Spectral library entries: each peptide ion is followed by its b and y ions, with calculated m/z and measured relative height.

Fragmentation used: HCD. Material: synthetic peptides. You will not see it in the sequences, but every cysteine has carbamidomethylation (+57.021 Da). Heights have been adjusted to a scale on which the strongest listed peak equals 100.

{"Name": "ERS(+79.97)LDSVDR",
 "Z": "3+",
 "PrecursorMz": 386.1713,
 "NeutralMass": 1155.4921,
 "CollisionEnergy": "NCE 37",
 "MZ": [175.119, 195.111, 286.151, 290.146, 389.214, 476.246, 591.273],
 "I": [100, 3, 8, 55, 18, 31, 6],
 "ion": ["y1", "y3 2+", "b2", "y2", "y3", "y4", "y5"]}

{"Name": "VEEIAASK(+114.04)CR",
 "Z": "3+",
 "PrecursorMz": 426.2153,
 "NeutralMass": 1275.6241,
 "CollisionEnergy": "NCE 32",
 "MZ": [175.119, 229.118, 289.147, 332.663, 335.150, 358.161, 368.182, 403.701, 460.243, 471.245, 542.282, 577.287, 664.320, 735.357, 806.394, 919.478],
 "I": [13, 39, 2, 10, 38, 24, 9, 7, 2, 5, 2, 32, 89, 81, 100, 16],
 "ion": ["y1", "b2", "y3 2+", "y4 2+", "y2", "b3", "y5 2+", "y6 2+", "y7 2+", "b4", "b5", "y3", "y4", "y5", "y6", "y7"]}

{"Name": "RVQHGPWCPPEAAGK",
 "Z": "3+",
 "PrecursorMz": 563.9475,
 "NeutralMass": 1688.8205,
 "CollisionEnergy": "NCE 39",
 "MZ": [147.113, 204.134, 256.177, 261.151, 275.171, 286.656, 289.662, 335.182, 338.188, 346.208, 384.235, 431.228, 475.251, 511.243, 521.294, 559.769, 572.304, 578.316, 669.357, 672.817, 675.369, 829.387, 861.448, 1021.478],
 "I": [16, 28, 5, 30, 17, 4, 49, 11, 16, 18, 35, 13, 6, 25, 36, 5, 44, 60, 100, 4, 2, 13, 13, 9],
 "ion": ["y1", "y2", "b2", "b4 2+", "y3", "y6 2+", "b5 2+", "y7 2+", "b6 2+", "y4", "b3", "b7 2+", "y5", "b8 2+", "b4", "b9 2+", "y6", "b5", "y7", "b11 2+", "b6", "y8", "b7", "b8"]}

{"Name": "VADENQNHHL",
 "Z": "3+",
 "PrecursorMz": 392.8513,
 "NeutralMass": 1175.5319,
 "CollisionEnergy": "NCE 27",
 "MZ": [132.102, 171.113, 269.161, 381.686, 406.220, 446.207, 503.720, 520.263, 648.321, 762.364],
 "I": [21, 20, 22, 29, 20, 21, 100, 14, 12, 24],
 "ion": ["y1", "b2", "y2", "y6 2+", "y3", "y7 2+", "y8 2+", "y4", "y5", "y6"]}

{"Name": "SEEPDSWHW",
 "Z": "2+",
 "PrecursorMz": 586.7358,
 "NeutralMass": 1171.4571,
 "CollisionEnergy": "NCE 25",
 "MZ": [205.097, 217.082, 342.156, 346.124, 414.177, 478.698, 528.235, 615.267, 730.294, 827.347, 956.390],
 "I": [9, 67, 8, 30, 20, 4, 6, 10, 8, 100, 23],
 "ion": ["y1", "b2", "y2", "b3", "y6 2+", "y7 2+", "y3", "y4", "y5", "y6", "y7"]}

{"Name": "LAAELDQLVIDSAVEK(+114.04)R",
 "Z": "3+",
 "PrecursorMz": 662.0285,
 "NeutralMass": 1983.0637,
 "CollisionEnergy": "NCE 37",
 "MZ": [175.119, 185.128, 256.166, 323.188, 385.208, 402.222, 417.257, 498.292, 546.299, 613.319, 645.368, 716.405, 741.378, 803.437, 854.462, 918.464, 953.530, 1031.548, 1130.616, 1243.700, 1371.759, 1486.786],
 "I": [22, 44, 12, 2, 18, 1, 42, 8, 40, 9, 48, 28, 31, 80, 17, 100, 6, 99, 44, 15, 3, 3],
 "ion": ["y1", "b2", "b3", "y4 2+", "b4", "y6 2+", "y2", "b5", "y3", "b6", "y4", "y5", "b7", "y6", "b8", "y7", "b9", "y8", "y9", "y10", "y11", "y12"]}

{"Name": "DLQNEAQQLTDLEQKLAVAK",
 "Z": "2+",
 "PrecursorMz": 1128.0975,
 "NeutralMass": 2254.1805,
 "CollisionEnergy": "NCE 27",
 "MZ": [147.113, 218.150, 229.118, 317.218, 357.177, 388.255, 471.220, 501.340, 600.262, 629.434, 671.299, 757.493, 792.951, 799.358, 828.470, 886.536, 892.991, 927.417, 934.473, 950.013, 969.992, 999.620, 1014.042, 1019.526, 1040.501, 1055.045, 1070.584, 1114.647, 1141.548, 1215.694, 1328.778, 1369.659, 1456.837, 1498.702, 1584.896, 1655.933, 1784.975, 1867.940, 1899.018, 1938.977],
 "I": [13, 84, 19, 74, 34, 83, 26, 43, 86, 27, 66, 38, 16, 37, 38, 46, 15, 46, 12, 51, 41, 68, 45, 29, 44, 18, 50, 47, 17, 100, 71, 12, 50, 12, 47, 43, 9, 18, 6, 9],
 "ion": ["y1", "y2", "b2", "y3", "b3", "y4", "b4", "y5", "b5", "y6", "b6", "y7", "y14 2+", "b7", "y15 2+", "y8", "y16 2+", "b8", "b16 2+", "y17 2+", "b17 2+", "y9", "y18 2+", "b18 2+", "b9", "b19 2+", "y19 2+", "y10", "b10", "y11", "y12", "b12", "y13", "b13", "y14", "y15", "y16", "b16", "y17", "b17"]}

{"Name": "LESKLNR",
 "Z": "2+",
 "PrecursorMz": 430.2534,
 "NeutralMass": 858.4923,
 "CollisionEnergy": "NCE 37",
 "MZ": [175.119, 243.134, 265.674, 289.162, 309.190, 402.246, 530.341, 571.345, 617.373, 746.416],
 "I": [100, 8, 3, 8, 6, 24, 6, 8, 46, 20],
 "ion": ["y1", "b2", "y4 2+", "y2", "y5 2+", "y3", "y4", "b5", "y5", "y6"]}

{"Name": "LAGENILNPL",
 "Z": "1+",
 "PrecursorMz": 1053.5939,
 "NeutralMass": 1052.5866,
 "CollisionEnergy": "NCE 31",
 "MZ": [229.155, 343.198, 371.193, 485.235, 598.320, 683.409, 711.404, 825.446],
 "I": [42, 17, 13, 90, 100, 21, 51, 44],
 "ion": ["y2", "y3", "b4", "b5", "b6", "y6", "b7", "b8"]}

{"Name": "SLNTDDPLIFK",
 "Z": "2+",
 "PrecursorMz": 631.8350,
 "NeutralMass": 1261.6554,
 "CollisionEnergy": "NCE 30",
 "MZ": [147.113, 201.123, 294.181, 315.166, 407.265, 416.214, 474.755, 520.349, 531.777, 617.402, 732.429, 847.456, 856.405, 948.504, 969.489, 1062.547],
 "I": [30, 77, 71, 14, 21, 5, 3, 4, 3, 100, 30, 54, 4, 53, 3, 96],
 "ion": ["y1", "b2", "y2", "b3", "y3", "b4", "y8 2+", "y4", "y9 2+", "y5", "y6", "y7", "b8", "y8", "b9", "y9"]}